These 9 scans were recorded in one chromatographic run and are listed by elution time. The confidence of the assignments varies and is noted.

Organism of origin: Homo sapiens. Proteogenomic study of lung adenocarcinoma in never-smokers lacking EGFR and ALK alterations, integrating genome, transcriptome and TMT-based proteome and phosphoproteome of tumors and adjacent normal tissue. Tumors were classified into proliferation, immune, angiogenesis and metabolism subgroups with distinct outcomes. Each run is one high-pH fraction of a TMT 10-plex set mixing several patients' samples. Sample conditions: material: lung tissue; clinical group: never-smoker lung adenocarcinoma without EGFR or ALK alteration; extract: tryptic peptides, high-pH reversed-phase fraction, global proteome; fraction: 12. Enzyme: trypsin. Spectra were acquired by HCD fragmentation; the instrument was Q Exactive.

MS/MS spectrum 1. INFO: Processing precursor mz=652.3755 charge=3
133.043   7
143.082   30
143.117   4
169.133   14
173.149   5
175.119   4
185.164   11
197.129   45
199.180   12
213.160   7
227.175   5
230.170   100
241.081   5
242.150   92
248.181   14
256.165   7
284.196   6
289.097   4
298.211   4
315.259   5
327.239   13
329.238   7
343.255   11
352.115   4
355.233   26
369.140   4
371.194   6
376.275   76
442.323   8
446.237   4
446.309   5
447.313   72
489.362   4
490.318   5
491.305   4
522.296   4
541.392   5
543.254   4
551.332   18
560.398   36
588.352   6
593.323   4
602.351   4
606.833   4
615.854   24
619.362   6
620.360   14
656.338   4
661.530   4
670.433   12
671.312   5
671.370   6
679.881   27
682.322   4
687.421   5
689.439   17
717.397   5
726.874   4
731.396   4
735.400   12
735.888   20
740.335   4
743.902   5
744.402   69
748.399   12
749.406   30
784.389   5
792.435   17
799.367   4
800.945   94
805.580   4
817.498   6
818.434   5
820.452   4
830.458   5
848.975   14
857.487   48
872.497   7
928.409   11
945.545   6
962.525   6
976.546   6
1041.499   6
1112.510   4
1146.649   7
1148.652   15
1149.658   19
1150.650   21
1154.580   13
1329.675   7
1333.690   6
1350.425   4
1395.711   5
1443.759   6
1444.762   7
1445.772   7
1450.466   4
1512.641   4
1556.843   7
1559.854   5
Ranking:
1. AAVLLEQERQQEIAK(tmt)	0.99
Peak labels: 376.275 -> y1, 447.313 -> y2, 560.398 -> y3, 689.439 -> y4, 817.498 -> y5, 551.332 -> y7++, 615.854 -> y8++, 679.881 -> y9++, 744.402 -> y10++, 800.945 -> y11++, 857.487 -> y12++, 143.082 -> b2, 242.150 -> b3, 355.233 -> b4, 1395.711 -> b12, 671.370 -> y9-NH3++, 735.400 -> y10-H2O++, 735.888 -> y10-NH3++, 792.435 -> y11-NH3++, 848.975 -> y12-NH3++, 327.239 -> a4, 185.164 -> VL-CO internal, 199.180 -> LL-CO internal, 213.160 -> VL internal, 227.175 -> LL internal, 284.196 -> AVL internal, 371.194 -> LEQ internal, 543.254 -> EQER internal, 230.170 -> intact tag

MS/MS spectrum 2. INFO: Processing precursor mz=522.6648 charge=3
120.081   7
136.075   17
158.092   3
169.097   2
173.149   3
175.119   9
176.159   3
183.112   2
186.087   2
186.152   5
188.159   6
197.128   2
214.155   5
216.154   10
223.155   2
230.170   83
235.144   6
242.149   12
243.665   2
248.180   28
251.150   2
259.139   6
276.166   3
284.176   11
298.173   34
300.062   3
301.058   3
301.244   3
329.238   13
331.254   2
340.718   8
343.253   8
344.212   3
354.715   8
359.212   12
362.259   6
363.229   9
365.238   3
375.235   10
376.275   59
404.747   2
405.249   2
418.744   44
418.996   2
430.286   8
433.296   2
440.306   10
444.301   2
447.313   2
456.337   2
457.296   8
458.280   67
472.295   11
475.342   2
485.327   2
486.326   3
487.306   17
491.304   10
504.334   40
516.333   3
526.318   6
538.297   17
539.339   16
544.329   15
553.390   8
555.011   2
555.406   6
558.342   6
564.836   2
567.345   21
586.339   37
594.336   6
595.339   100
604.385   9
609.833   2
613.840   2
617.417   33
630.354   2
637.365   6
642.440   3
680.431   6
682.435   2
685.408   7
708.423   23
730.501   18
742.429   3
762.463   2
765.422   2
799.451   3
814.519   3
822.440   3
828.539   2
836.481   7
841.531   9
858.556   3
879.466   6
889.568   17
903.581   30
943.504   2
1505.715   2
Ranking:
1. (tmt)-VQ(deam)HIQLLQK(tmt)	0.99
Peak labels: 376.275 -> y1, 504.334 -> y2, 617.417 -> y3, 730.501 -> y4, 858.556 -> y5, 486.326 -> y6++, 329.238 -> b1, 458.280 -> b2, 595.339 -> b3, 298.173 -> b3++, 708.423 -> b4, 354.715 -> b4++, 836.481 -> b5, 418.744 -> b5++, 487.306 -> y2-NH3, 841.531 -> y5-NH3, 301.244 -> a1, 430.286 -> a2, 567.345 -> a3, 680.431 -> a4, 214.155 -> IQ-CO internal, 223.155 -> HI-CO internal, 242.149 -> IQ internal, 251.150 -> HI internal, 230.170 -> intact tag

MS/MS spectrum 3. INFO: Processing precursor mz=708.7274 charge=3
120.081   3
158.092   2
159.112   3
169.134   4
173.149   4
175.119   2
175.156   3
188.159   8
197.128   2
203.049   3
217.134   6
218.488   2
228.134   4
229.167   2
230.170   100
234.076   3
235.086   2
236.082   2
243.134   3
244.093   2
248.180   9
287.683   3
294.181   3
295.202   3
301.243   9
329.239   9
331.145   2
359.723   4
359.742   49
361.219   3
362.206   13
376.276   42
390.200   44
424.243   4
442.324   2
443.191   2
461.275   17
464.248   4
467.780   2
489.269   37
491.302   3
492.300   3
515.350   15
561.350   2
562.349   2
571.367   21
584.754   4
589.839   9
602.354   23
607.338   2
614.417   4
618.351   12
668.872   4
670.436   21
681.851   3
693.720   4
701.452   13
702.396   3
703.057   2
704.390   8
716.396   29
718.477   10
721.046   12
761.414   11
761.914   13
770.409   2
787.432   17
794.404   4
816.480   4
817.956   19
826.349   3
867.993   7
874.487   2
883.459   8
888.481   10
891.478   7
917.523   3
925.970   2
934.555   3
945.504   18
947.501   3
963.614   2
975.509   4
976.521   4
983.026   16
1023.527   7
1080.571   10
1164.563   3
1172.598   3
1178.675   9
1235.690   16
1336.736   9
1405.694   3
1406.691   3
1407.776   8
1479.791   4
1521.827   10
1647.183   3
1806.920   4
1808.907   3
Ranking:
1. (tmt)-C(cam)VINATGPFTDSVRK(tmt) via the M+1 peak	0.99
Peak labels: 376.276 -> y1, 718.477 -> y4, 359.742 -> y4++, 934.555 -> y6, 467.780 -> y6++, 1178.675 -> y8, 589.839 -> y8++, 1235.690 -> y9, 618.351 -> y9++, 1336.736 -> y10, 668.872 -> y10++, 1407.776 -> y11, 704.390 -> y11++, 1521.827 -> y12, 761.414 -> y12++, 817.956 -> y13++, 390.200 -> b1, 489.269 -> b2, 602.354 -> b3, 716.396 -> b4, 787.432 -> b5, 888.481 -> b6, 945.504 -> b7, 1405.694 -> b11, 515.350 -> y2-NH3, 614.417 -> y3-NH3, 701.452 -> y4-NH3, 816.480 -> y5-NH3, 917.523 -> y6-NH3, 770.409 -> b5-NH3, 1172.598 -> b9-NH3, 362.206 -> a1, 461.275 -> a2, 702.396 -> precursor-H2O+++, 228.134 -> IN internal, 120.081 -> Imm-F, 230.170 -> intact tag, 761.914 -> y12++ M+1, 1406.691 -> b11 M+1

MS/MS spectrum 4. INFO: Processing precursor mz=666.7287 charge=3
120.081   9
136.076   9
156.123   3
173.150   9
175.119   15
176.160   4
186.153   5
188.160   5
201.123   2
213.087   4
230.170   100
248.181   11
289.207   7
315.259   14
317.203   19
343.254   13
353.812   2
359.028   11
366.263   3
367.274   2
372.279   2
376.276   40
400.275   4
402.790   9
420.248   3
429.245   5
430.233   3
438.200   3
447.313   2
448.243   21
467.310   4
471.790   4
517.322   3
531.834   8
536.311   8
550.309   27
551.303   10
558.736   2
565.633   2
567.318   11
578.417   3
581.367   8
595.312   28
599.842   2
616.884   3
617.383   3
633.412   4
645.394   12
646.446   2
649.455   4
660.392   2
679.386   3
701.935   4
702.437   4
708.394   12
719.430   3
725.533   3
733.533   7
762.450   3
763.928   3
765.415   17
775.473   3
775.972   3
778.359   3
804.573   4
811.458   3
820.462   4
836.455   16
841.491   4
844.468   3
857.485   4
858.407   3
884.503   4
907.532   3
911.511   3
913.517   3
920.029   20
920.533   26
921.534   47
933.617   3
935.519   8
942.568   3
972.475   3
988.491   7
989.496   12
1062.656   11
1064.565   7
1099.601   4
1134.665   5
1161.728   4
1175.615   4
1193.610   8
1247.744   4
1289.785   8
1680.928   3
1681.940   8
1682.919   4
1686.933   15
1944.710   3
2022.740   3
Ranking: none found

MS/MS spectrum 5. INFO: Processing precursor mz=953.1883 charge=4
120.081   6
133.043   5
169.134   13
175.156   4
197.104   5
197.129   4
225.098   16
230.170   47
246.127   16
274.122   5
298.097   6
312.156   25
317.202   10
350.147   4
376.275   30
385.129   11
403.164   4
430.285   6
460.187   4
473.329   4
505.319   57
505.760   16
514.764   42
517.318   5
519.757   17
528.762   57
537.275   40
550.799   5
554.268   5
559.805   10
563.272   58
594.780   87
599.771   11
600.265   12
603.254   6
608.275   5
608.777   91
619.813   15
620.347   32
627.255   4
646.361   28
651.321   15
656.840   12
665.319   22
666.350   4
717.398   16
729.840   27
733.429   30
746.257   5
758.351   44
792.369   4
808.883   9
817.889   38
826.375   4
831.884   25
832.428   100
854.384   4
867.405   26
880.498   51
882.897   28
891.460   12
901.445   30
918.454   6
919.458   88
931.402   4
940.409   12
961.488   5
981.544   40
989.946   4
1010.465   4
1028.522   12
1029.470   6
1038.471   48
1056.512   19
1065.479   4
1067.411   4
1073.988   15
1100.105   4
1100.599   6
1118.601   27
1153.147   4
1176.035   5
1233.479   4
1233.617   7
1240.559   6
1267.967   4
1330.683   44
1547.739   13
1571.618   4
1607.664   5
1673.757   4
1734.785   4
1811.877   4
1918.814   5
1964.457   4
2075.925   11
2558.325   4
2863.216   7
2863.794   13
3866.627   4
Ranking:
1. (tmt)-SLSEADSHC(cam)LEGFAPVDGC(cam)GC(cam)PDHTFLDEK(tmt) via the M+1 peak	0.99
Peak labels: 376.275 -> y1, 505.319 -> y2, 620.347 -> y3, 733.429 -> y4, 880.498 -> y5, 981.544 -> y6, 1118.601 -> y7, 559.805 -> y7++, 1330.683 -> y9, 1547.739 -> y11, 854.384 -> y12++, 882.897 -> y13++, 940.409 -> y14++, 989.946 -> y15++, 2075.925 -> y16, 1038.471 -> y16++, 1073.988 -> y17++, 1176.035 -> y19++, 1240.559 -> y20++, 317.202 -> b1, 430.285 -> b2, 517.318 -> b3, 646.361 -> b4, 717.398 -> b5, 832.428 -> b6, 919.458 -> b7, 1056.512 -> b8, 528.762 -> b8++, 608.777 -> b9++, 665.319 -> b10++, 729.840 -> b11++, 758.351 -> b12++, 831.884 -> b13++, 867.405 -> b14++, 1100.599 -> y7-H2O, 550.799 -> y7-H2O++, 656.840 -> y9-H2O++, 931.402 -> y14-H2O++, 1029.470 -> y16-H2O++, 1065.479 -> y17-NH3++, 901.445 -> b7-H2O, 519.757 -> b8-H2O++, 599.771 -> b9-H2O++, 891.460 -> a7, 1028.522 -> a8, 169.134 -> PV-CO internal, 197.104 -> SH-CO internal, 197.129 -> PV internal, 225.098 -> SH internal, 246.127 -> C(cam)L-CO internal, 274.122 -> C(cam)L internal, 298.097 -> HC(cam) internal, 312.156 -> PVD internal, 350.147 -> PDH internal, 385.129 -> SHC(cam) internal, 403.164 -> C(cam)LE internal, 460.187 -> C(cam)LEG internal, 120.081 -> Imm-F, 133.043 -> Imm-C(cam), 230.170 -> intact tag

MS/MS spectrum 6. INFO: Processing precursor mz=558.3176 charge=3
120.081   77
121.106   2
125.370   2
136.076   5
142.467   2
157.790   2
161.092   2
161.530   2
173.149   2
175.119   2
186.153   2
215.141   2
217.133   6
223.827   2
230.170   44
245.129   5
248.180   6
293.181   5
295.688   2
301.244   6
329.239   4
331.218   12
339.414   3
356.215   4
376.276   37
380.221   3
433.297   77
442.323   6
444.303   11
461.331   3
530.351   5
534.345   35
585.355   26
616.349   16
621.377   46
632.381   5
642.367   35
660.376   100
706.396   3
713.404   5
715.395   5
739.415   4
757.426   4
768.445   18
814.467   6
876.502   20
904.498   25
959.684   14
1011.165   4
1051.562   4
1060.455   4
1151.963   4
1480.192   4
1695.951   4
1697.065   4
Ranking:
1. (tmt)-TLDTPFFSTGK(tmt) via the M+1 peak	0.99
Peak labels: 376.276 -> y1, 433.297 -> y2, 534.345 -> y3, 621.377 -> y4, 768.445 -> y5, 331.218 -> b1, 444.303 -> b2, 660.376 -> b4, 757.426 -> b5, 904.498 -> b6, 1051.562 -> b7, 642.367 -> b4-H2O, 739.415 -> b5-H2O, 632.381 -> a4, 876.502 -> a6, 217.133 -> PF-CO internal, 245.129 -> PF internal, 120.081 -> Imm-F, 230.170 -> intact tag

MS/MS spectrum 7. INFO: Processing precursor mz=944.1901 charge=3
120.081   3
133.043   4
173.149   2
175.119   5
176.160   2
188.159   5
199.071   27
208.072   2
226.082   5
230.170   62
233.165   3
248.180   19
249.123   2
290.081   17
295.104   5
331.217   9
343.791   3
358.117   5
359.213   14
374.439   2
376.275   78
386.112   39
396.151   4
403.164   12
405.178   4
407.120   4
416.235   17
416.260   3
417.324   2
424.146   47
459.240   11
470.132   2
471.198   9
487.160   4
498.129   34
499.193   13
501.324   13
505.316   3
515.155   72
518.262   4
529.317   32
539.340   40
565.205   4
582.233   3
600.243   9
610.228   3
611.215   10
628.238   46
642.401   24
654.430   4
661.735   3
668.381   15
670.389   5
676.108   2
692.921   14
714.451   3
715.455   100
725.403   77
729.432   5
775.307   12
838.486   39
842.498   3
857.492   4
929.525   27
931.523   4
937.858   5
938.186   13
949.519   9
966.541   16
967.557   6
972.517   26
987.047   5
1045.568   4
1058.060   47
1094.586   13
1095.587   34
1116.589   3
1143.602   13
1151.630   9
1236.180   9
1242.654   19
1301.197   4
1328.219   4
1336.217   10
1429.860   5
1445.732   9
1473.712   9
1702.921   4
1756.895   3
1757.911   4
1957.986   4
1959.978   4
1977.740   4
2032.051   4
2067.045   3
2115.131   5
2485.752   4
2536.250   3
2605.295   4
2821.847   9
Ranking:
1. (tmt)-EGLISQDGSSLEALLRTDPLEK(tmt) via the M+1 peak	0.99
Peak labels: 376.275 -> y1, 505.316 -> y2, 715.455 -> y4, 931.523 -> y6, 692.921 -> y10++, 929.525 -> y15++, 987.047 -> y16++, 1094.586 -> y18++, 1236.180 -> y21++, 359.213 -> b1, 416.235 -> b2, 529.317 -> b3, 642.401 -> b4, 729.432 -> b5, 857.492 -> b6, 972.517 -> b7, 1445.732 -> b12, 1058.060 -> b18++, 331.217 -> a1, 501.324 -> a3, 937.858 -> precursor-H2O+++, 938.186 -> precursor-NH3+++, 230.170 -> intact tag

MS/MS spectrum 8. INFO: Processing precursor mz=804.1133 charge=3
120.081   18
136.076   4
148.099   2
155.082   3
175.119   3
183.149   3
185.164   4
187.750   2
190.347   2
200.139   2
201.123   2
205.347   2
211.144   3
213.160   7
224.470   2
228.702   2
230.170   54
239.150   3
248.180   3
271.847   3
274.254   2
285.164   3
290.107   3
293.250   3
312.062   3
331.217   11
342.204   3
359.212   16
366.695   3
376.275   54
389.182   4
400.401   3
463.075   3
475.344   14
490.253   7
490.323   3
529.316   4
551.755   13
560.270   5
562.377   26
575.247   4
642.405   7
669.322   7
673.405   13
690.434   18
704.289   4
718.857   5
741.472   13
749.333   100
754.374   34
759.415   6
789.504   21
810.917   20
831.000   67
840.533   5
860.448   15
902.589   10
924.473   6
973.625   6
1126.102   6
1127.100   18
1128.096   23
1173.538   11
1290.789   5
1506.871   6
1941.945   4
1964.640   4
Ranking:
1. (tmt)-EMSGDVRDAFVAIVQSVK(tmt) via the M+1 peak	0.99
Peak labels: 376.275 -> y1, 475.344 -> y2, 562.377 -> y3, 690.434 -> y4, 789.504 -> y5, 902.589 -> y6, 973.625 -> y7, 1290.789 -> y10, 831.000 -> y13++, 359.212 -> b1, 490.253 -> b2, 749.333 -> b5, 560.270 -> b8++, 669.322 -> b10++, 718.857 -> b11++, 754.374 -> b12++, 810.917 -> b13++, 860.448 -> b14++, 924.473 -> b15++, 673.405 -> y4-NH3, 551.755 -> b8-NH3++, 1173.538 -> b9-NH3, 331.217 -> a1, 185.164 -> IV-CO internal, 213.160 -> IV internal, 120.081 -> Imm-F, 230.170 -> intact tag

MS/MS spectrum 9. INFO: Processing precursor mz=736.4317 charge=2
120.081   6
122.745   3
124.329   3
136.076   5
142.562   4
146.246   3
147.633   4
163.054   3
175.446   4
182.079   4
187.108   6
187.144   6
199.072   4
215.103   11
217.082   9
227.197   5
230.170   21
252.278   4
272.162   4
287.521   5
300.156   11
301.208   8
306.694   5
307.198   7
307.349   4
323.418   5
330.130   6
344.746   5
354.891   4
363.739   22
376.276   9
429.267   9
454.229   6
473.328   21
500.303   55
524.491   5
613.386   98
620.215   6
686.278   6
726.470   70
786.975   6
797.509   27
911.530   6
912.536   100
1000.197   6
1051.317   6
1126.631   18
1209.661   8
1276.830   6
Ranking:
1. (tmt)-AQALLADVDTLL	0.99
Peak labels: 301.208 -> b1, 429.267 -> b2, 500.303 -> b3, 613.386 -> b4, 726.470 -> b5, 797.509 -> b6, 912.536 -> b7, 1126.631 -> b9, 1209.661 -> b10-H2O, 187.108 -> DV-CO internal, 199.072 -> DT-H2O internal, 215.103 -> DV internal, 217.082 -> DT internal, 300.156 -> LAD internal, 330.130 -> DVD internal, 230.170 -> intact tag